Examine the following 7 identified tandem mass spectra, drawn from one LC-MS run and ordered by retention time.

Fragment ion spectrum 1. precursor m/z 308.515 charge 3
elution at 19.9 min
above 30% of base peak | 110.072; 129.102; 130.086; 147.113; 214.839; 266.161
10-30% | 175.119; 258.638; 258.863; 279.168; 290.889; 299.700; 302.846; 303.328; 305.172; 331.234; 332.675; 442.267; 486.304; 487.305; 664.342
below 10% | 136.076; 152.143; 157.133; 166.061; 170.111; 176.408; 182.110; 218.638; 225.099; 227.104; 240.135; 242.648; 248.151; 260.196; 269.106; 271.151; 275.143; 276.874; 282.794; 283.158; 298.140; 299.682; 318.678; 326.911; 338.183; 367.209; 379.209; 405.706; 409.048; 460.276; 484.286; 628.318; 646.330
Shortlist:
- HKTPEAIK - 99%
Theoretical neutral mass: 922.5236 Da
Explained intensity: 58%
From protein: Phosphatase (NAMH_0808, B9L9A3)
Residues whose order the peaks leave open: H1-K2
Annotation:
110.072 Imm-H
129.102 y1-H2O
130.086 y1-NH3
147.113 y1
227.104 internal PE
248.151 b2-H2O
260.196 y2
266.161 b2
279.168 y5++
298.140 internal PEA
331.234 y3
332.675 b6++
367.209 b3
442.267 y4-H2O
460.276 y4
646.330 b6-H2O
664.342 b6

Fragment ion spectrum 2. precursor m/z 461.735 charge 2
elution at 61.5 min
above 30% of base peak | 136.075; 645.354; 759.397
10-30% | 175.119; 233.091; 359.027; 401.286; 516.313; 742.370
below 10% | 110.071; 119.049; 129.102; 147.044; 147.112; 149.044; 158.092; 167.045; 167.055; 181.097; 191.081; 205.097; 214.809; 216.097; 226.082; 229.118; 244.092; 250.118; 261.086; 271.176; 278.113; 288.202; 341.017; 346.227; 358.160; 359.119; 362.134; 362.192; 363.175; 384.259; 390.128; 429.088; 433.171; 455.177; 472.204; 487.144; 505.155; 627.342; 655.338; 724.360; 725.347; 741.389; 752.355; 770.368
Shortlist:
- YNEDLLR - 99%
Theoretical neutral mass: 921.4556 Da
Explained intensity: 77%
From protein: Small ribosomal subunit protein bS6 (rpsF, B9L5W9)
Residues whose order the peaks leave open: none
Annotation:
136.075 Imm-Y
158.092 y1-NH3
175.119 y1
216.097 internal NE-CO
226.082 internal NE-H2O
229.118 internal DL
244.092 internal NE
250.118 a2
261.086 b2-NH3
271.176 y2-NH3
278.113 b2
288.202 y2
358.160 internal EDL
359.119 internal NED
384.259 y3-NH3
390.128 b3-NH3
401.286 y3
472.204 internal NEDL
505.155 b4-NH3
516.313 y4
627.342 y5-H2O
645.354 y5
741.389 y6-H2O
742.370 y6-NH3
759.397 y6

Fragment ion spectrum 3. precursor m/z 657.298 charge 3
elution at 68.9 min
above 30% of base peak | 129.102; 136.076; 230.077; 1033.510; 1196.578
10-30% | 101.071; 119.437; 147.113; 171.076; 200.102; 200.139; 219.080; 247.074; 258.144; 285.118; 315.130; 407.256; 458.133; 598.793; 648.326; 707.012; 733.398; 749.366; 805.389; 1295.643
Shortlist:
- GGDMDAQVYGNLTDKEEK - 90%
Theoretical neutral mass: 1968.8735 Da
Explained intensity: 79%
From protein: Polyribonucleotide nucleotidyltransferase (NAMH_0858, B9L9F3)
Residues whose order the peaks leave open: G1-D3, D5-Q7, G10-L12, T13-E17
Annotation:
101.071 Imm-Q
129.102 y1-H2O
136.076 Imm-Y
147.113 y1
200.102 internal AQ
219.080 internal DM-CO
230.077 b3
247.074 internal DM
258.144 y2-H2O
315.130 internal DAQ
458.133 b5-H2O
598.793 y10++
749.366 y6
805.389 y14++
1033.510 y9
1196.578 y10
1295.643 y11

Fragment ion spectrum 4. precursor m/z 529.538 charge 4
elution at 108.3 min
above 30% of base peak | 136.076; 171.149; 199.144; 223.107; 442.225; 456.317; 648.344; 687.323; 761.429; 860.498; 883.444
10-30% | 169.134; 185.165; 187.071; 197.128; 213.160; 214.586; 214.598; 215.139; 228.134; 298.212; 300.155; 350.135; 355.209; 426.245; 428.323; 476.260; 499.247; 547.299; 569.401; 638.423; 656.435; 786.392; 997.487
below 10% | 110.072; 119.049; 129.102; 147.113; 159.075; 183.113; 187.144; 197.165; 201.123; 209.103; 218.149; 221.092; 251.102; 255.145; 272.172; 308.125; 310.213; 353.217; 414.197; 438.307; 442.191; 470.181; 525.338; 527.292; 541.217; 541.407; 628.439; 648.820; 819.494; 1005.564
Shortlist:
- KLTIISYGELNPVC[Carbamidomethyl]TAHAK - 99%
Theoretical neutral mass: 2114.1194 Da
Explained intensity: 59%
From protein: Peptidoglycan-associated lipoprotein (pal, B9L7Z3)
Residues whose order the peaks leave open: K1-I4, G8-E9
Annotation:
110.072 Imm-H
129.102 y1-H2O
136.076 Imm-Y
147.113 y1
159.075 internal GE-CO
169.134 internal PV-CO
187.071 internal GE
187.144 internal LT-CO
197.128 internal PV
201.123 y2-NH3
209.103 internal AH
215.139 internal LT
218.149 y2
221.092 internal YG
223.107 internal SY-CO
228.134 internal LN
251.102 internal SY
255.145 y5-H2O++
300.155 internal GEL
308.125 internal SYG
350.135 internal YGE
355.209 y3
414.197 internal GELN
426.245 y4
428.323 a4
438.307 b4-H2O
442.225 y8++
456.317 b4
470.181 internal C[Carbamidomethyl]TAH
499.247 y9++
527.292 y5
541.407 a5
569.401 b5
628.439 a6
638.423 b6-H2O
648.820 y12++
656.435 b6
687.323 y6
786.392 y7
819.494 b7
883.444 y8
997.487 y9
1005.564 b9

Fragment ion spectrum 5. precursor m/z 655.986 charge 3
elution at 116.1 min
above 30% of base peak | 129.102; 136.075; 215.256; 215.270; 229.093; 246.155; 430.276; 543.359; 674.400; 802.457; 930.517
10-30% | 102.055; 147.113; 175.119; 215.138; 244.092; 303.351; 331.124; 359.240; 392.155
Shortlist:
- NNYGGSLSGGEQQMLAIAR - 99%
Theoretical neutral mass: 1964.9374 Da
Explained intensity: 72%
From protein: High affinity branched-chain amino acid ABC transporter, ATP-binding protein (NAMH_0211, B9L7M6)
Residues whose order the peaks leave open: G4-E11
Annotation:
102.055 Imm-E
136.075 Imm-Y
175.119 y1
229.093 b2
244.092 internal GGE
246.155 y2
331.124 internal SGGE
359.240 y3
392.155 b3
430.276 y4
543.359 y5
674.400 y6
802.457 y7
930.517 y8

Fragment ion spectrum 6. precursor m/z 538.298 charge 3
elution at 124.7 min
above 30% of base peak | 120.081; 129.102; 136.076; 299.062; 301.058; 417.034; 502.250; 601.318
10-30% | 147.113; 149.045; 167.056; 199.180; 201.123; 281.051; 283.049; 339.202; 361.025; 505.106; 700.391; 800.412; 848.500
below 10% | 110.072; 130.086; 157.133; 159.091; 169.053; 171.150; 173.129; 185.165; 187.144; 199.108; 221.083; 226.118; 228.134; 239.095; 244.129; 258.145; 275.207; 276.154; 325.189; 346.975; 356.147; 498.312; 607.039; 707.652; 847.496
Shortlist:
- VGVSISAADIVVPEEK - 90%
Theoretical neutral mass: 1611.8720 Da
Explained intensity: 35%
From protein: DNA-directed RNA polymerase subunit beta' (rpoC, B9L7J7)
Residues whose order the peaks leave open: V1-D9, P13-E14
Annotation:
129.102 a2
130.086 y1-NH3
147.113 y1
226.118 internal GVS-H2O
244.129 internal GVS
258.145 y2-H2O
276.154 y2
325.189 b4-H2O
356.147 internal PEE
502.250 y4
601.318 y5
700.391 y6
800.412 b9

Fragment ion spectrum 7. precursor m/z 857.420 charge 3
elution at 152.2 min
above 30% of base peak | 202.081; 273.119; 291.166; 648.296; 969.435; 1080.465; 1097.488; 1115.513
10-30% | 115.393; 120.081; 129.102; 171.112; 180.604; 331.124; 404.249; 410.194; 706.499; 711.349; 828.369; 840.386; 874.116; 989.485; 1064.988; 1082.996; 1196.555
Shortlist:
- NSALFDIIGLSNEVQEEC[Carbamidomethyl]FIGSK - 90%
Theoretical neutral mass: 2569.2370 Da
Explained intensity: 68%
From protein: glutamate synthase (NADPH) (NAMH_1569, B9L6G9)
Residues whose order the peaks leave open: N1-S2, L4-D6, I7-E13, C18-F19, G21-K23
Annotation:
120.081 Imm-F
129.102 y1-H2O
171.112 internal IG
202.081 b2
273.119 b3
291.166 y3
331.124 internal SNE
404.249 y4
648.296 b6
711.349 y6
840.386 y7
969.435 y8
1080.465 y9-NH3
1097.488 y9
1196.555 y10

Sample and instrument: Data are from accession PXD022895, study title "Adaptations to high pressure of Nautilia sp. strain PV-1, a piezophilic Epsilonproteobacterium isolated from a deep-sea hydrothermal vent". The sample derives from Nautilia sp. PV-1. Digested with trypsin. Measured on Q Exactive HF.